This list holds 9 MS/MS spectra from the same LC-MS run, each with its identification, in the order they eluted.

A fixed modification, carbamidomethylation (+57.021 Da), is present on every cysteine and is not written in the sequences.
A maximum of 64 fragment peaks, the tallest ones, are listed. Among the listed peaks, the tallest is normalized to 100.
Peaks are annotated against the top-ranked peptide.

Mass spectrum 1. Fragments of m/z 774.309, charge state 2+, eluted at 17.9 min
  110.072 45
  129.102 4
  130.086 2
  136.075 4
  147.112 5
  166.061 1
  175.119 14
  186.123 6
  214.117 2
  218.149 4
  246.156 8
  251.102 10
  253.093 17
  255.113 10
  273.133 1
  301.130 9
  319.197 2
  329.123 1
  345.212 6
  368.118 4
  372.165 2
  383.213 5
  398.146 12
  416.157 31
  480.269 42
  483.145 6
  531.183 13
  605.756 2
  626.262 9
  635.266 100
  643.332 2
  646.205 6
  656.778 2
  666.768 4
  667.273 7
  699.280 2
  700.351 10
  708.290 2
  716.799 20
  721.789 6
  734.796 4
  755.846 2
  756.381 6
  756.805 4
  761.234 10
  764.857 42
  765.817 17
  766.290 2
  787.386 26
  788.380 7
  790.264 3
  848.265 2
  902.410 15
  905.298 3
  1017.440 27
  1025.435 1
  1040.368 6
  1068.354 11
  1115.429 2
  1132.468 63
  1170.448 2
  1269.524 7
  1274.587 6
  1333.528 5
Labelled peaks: 110.072 immonium H; 136.075 immonium Y; 175.119 y1; 246.156 y2; 251.102 a2; 253.093 internal HD; 273.133 internal YH-CO; 301.130 internal YH; 368.118 internal HDD; 383.213 y3; 398.146 b3-H2O; 416.157 b3; 480.269 y4; 483.145 internal HDDD; 531.183 b4; 626.262 y11-H2O++; 635.266 y11++; 643.332 y5; 646.205 b5; 700.351 y6; 708.290 y12-NH3++; 716.799 y12++; 761.234 b6; 787.386 y7; 848.265 b7; 902.410 y8; 905.298 b8; 1017.440 y9; 1068.354 b9; 1115.429 y10-NH3; 1132.468 y10; 1269.524 y11
Matches:
#1 DYHDDDSGYPHAR [confident, 99%]
Mods: none
Intensity explained: 75%
Measured neutral mass: 1546.603 Da
Order taken from the database: none

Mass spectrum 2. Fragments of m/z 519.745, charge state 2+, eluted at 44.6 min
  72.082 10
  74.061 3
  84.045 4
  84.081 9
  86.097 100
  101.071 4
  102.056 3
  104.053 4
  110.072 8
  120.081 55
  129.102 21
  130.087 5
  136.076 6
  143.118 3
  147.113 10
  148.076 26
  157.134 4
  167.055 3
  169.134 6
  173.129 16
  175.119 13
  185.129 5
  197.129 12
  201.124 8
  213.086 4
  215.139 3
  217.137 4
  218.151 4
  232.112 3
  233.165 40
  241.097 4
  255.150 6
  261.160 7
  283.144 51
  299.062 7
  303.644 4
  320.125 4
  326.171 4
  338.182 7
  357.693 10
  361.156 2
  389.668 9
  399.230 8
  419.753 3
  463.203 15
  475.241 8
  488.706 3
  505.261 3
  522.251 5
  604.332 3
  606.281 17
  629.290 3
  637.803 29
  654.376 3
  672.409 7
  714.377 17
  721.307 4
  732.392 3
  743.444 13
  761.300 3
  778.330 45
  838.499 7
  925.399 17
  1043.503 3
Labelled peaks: 86.097 immonium L/I; 104.053 immonium M; 110.072 immonium H; 120.081 immonium F; 136.076 immonium Y; 175.119 y1; 233.165 a2; 261.160 b2; 303.644 y4++; 320.125 internal FGD; 338.182 y2; 361.156 y5++; 389.668 y6++; 463.203 y7++; 475.241 y3; 606.281 y4; 721.307 y5; 761.300 y6-NH3; 778.330 y6; 925.399 y7
Matches:
#1 LFGDMHYR [confident, 99%]
Mods: none
Intensity explained: 51%
From protein: TonB-dependent receptor (EHO51_09020, A0A3G8M4G4)
Measured neutral mass: 1037.475 Da
Order taken from the database: none

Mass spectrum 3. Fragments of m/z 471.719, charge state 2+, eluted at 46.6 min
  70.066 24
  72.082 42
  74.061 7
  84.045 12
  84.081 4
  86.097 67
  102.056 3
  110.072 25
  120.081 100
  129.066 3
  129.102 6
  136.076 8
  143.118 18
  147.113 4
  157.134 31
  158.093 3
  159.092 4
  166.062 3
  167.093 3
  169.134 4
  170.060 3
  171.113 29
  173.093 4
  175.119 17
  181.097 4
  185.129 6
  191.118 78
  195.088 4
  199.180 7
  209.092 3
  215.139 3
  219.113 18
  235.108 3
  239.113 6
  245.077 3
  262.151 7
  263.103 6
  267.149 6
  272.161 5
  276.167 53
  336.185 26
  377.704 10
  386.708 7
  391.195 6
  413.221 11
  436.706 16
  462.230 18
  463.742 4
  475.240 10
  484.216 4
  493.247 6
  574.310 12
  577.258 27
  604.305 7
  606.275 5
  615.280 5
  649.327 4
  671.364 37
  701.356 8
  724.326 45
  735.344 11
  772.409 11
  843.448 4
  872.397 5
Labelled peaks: 74.061 immonium T; 120.081 immonium F; 158.093 y1-NH3; 175.119 y1; 191.118 a2; 219.113 b2; 276.167 y2; 391.195 y3; 462.230 y4; 577.258 y5; 724.326 y6
Matches:
#1 AFFDADTR [confident, 99%]
Mods: none
Intensity explained: 40%
Measured neutral mass: 941.423 Da
Order taken from the database: A1-F2

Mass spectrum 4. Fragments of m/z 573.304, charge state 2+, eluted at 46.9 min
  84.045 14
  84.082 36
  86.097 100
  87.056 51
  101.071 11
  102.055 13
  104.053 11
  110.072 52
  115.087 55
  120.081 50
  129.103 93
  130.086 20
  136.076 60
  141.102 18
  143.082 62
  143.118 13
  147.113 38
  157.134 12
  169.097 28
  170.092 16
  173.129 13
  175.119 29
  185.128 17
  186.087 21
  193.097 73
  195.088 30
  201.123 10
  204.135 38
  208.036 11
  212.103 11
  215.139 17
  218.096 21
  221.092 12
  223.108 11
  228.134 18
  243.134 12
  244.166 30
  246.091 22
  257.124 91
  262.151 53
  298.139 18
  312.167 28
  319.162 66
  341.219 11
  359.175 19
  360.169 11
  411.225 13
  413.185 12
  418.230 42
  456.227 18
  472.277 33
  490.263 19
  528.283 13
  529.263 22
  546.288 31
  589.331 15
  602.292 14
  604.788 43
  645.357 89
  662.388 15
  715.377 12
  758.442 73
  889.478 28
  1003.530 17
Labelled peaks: 84.045 immonium Q-NH3; 84.082 immonium K-NH3; 86.097 immonium L/I; 87.056 immonium N; 101.071 immonium Q; 104.053 immonium M; 115.087 a2; 129.103 y1-H2O; 130.086 y1-NH3; 143.082 b2; 147.113 y1; 186.087 internal AN; 204.135 y2; 218.096 internal NM-CO; 228.134 internal VQ; 246.091 internal NM; 257.124 b3; 319.162 y3; 341.219 internal LVQ; 359.175 internal NML; 418.230 y4; 528.283 y5-H2O; 529.263 y5-NH3; 546.288 y5; 645.357 y6; 758.442 y7; 889.478 y8; 1003.530 y9
Matches:
#1 AANMLVQVDGK [confident, 99%]
Mods: none
Intensity explained: 57%
From protein: 3-isopropylmalate dehydratase large subunit (leuC, A0ABX6EH57)
Measured neutral mass: 1144.593 Da
Order taken from the database: none

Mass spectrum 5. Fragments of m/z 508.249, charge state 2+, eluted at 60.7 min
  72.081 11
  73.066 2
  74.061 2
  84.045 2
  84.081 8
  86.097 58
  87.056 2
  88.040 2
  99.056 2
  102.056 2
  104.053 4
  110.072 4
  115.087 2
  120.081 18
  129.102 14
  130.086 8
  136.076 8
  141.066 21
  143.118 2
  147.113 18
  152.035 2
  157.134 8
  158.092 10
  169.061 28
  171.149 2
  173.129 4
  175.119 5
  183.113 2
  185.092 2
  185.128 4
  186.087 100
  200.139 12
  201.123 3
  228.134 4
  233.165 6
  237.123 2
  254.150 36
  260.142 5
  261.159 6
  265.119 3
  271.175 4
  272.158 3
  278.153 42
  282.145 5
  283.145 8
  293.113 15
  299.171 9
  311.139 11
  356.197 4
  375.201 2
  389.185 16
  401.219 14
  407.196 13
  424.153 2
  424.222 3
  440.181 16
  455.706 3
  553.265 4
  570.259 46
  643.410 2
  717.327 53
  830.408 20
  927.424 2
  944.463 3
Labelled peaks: 84.045 immonium E-H2O; 84.081 immonium K-NH3; 86.097 immonium L/I; 87.056 immonium N; 102.056 immonium E; 104.053 immonium M; 120.081 immonium F; 129.102 y1-H2O; 130.086 y1-NH3; 136.076 immonium Y; 147.113 y1; 158.092 a2; 169.061 b2-NH3; 186.087 b2; 200.139 internal NI-CO; 228.134 internal NI; 233.165 internal IF-CO; 260.142 y2-H2O; 261.159 internal IF; 265.119 internal YE-CO; 271.175 a3; 278.153 y2; 282.145 b3-NH3; 283.145 internal FY-CO; 293.113 internal YE; 299.171 b3; 311.139 internal FY; 375.201 internal NIF; 389.185 y3-H2O; 407.196 y3; 424.153 internal YEM; 424.222 internal IFY; 440.181 internal FYE; 553.265 internal IFYE; 570.259 y4; 717.327 y5; 830.408 y6; 927.424 y7-NH3; 944.463 y7
Matches:
#1 ANIFYEMK [confident, 99%]
Mods: none
Intensity explained: 80%
Measured neutral mass: 1014.483 Da
Order taken from the database: none

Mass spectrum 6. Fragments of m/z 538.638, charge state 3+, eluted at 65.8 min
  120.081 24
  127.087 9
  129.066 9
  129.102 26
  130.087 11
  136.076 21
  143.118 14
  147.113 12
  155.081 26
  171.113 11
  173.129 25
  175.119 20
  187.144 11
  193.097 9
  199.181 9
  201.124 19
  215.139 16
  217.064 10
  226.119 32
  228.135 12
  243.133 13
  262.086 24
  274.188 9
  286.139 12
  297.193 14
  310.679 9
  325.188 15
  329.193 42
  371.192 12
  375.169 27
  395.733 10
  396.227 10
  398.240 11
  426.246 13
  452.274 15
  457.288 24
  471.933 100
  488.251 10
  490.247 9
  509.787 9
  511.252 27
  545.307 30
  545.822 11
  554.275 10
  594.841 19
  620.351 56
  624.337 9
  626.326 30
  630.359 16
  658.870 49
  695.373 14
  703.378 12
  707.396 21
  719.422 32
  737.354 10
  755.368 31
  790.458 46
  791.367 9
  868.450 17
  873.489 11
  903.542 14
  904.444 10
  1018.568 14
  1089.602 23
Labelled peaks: 127.087 internal PG-CO; 129.066 internal GA; 136.076 immonium Y; 143.118 internal AV-CO; 155.081 internal PG; 171.113 internal AV; 173.129 a2; 175.119 y1; 201.124 b2; 226.119 internal PGA; 228.135 internal GAV; 286.139 internal VAD; 310.679 y5++; 325.188 internal PGAV; 329.193 y3; 371.192 internal ADIA; 395.733 y7++; 396.227 internal PGAVA; 452.274 y8++; 457.288 y4; 471.933 y14+++; 509.787 y9++; 511.252 internal PGAVAD; 545.307 y10++; 594.841 y11++; 620.351 y5; 630.359 y12++; 658.870 y13++; 707.396 y14++; 719.422 y6; 790.458 y7; 903.542 y8; 1018.568 y9; 1089.602 y10
Matches:
#1 LSPGAVADIAVYKPGR [confident, 99%]
Mods: none
Intensity explained: 65%
From protein: Formylmethanofuran dehydrogenase subunit A (F7D13_14965, A0ABX6EKH1)
Measured neutral mass: 1612.892 Da
Order taken from the database: L1-S2, P14-G15

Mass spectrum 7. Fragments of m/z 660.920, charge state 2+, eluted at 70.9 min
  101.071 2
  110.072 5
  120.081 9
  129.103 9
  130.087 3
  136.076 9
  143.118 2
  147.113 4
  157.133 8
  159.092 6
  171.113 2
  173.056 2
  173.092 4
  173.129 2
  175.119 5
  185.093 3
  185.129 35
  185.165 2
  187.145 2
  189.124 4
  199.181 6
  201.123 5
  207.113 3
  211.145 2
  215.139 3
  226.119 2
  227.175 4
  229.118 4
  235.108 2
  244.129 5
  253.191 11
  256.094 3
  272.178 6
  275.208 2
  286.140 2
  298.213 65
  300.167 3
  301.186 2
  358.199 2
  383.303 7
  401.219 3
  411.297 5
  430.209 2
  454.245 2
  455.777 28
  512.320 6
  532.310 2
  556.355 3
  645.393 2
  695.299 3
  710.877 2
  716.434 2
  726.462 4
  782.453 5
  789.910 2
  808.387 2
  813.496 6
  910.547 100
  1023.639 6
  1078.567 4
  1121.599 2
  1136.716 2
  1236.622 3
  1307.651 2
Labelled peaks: 129.103 y1-H2O; 130.087 y1-NH3; 143.118 internal GI-CO; 147.113 y1; 157.133 a2; 171.113 internal GI; 185.093 internal PS; 185.129 b2; 199.181 internal LL-CO; 211.145 internal LP; 227.175 internal LL; 298.213 b3; 301.186 y3; 383.303 a4; 411.297 b4; 455.777 y9++; 512.320 y10++; 556.355 y5; 726.462 y7; 813.496 y8; 910.547 y9; 1023.639 y10; 1136.716 y11
Matches:
#1 LALLPSGIVRPGK [confident, 99%]
Mods: none
Intensity explained: 68%
Measured neutral mass: 1319.825 Da
Order taken from the database: L1-A2, G7-I8, V9-R10, P11-G12

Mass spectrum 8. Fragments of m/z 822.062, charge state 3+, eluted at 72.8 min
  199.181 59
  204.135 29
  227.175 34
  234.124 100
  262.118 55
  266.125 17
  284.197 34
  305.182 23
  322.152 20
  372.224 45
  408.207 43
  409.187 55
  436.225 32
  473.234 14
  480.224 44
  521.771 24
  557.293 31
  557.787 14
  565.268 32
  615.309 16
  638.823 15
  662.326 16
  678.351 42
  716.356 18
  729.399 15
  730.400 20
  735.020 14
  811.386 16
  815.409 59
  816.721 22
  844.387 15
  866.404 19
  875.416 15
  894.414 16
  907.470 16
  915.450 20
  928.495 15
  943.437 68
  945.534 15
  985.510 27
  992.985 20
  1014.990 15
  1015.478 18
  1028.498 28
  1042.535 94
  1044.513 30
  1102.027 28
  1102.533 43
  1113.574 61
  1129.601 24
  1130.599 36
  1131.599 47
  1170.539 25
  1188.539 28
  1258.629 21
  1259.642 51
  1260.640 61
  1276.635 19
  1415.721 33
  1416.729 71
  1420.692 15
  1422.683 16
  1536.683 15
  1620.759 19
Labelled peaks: 204.135 y2; 234.124 a2; 262.118 b2; 266.125 internal HQ; 305.182 y3; 408.207 y7++; 409.187 b3; 436.225 y4; 480.224 b4; 521.771 y10++; 557.293 y11++; 565.268 y5; 638.823 y12++; 678.351 y6; 716.356 b6; 815.409 y7; 866.404 y17-NH3++; 915.450 b8; 928.495 y8; 943.437 y18++; 985.510 y9; 992.985 y19++; 1014.990 b19++; 1028.498 y20++; 1042.535 y10; 1102.027 y21++; 1102.533 y21++ isotope; 1113.574 y11; 1170.539 b11-H2O; 1188.539 b11; 1258.629 y12-H2O; 1276.635 y12; 1420.692 y14; 1536.683 b15; 1620.759 y16
Matches:
#1 NFFAVHQAEGSYAGGIHLEMTGK [confident, 99%]
Mods: none
Intensity explained: 60%
From protein: Phospho-2-dehydro-3-deoxyheptonate aldolase (F7D13_11650, A0ABX6EIY4)
Measured neutral mass: 2463.164 Da
Order taken from the database: N1-F2, G10-S11, G22-K23

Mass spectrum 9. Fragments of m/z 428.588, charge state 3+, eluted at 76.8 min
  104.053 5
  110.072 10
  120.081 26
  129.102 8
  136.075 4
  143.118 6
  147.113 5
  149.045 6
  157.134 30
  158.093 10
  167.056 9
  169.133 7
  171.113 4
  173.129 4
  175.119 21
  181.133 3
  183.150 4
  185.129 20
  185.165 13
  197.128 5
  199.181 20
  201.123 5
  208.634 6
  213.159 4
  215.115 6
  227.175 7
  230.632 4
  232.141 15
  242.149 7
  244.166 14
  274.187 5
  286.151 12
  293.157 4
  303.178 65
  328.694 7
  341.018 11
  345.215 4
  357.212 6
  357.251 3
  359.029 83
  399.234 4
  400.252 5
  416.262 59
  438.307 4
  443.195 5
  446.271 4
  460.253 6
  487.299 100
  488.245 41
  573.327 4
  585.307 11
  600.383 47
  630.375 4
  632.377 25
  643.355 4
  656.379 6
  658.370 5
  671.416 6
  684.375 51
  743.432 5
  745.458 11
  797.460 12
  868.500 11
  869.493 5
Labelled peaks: 104.053 immonium M; 157.134 internal LA-CO; 158.093 y1-NH3; 169.133 internal PV-CO; 175.119 y1; 185.129 internal LA; 185.165 internal VL-CO; 197.128 internal PV; 208.634 y4++; 213.159 internal VL; 215.115 y2-NH3; 232.141 y2; 242.149 internal IAG; 286.151 y3-NH3; 293.157 b5++; 303.178 y3; 357.212 b3; 399.234 b7++; 416.262 y4; 443.195 internal DMPV; 487.299 y5; 585.307 b5; 600.383 y6; 656.379 a6; 684.375 b6; 797.460 b7; 868.500 b8
Matches:
#1 KLDMPVLAIAGR [confident, 99%]
Mods: none
Intensity explained: 59%
Measured neutral mass: 1282.742 Da
Order taken from the database: K1-D3, M4-P5

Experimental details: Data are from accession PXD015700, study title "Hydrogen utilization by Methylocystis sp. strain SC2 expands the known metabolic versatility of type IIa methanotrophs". The sample was sourced from Methylocystis hydrogenophila. The sample: strain: SC2; material: cells. Digestion: trypsin. MS used: Q Exactive.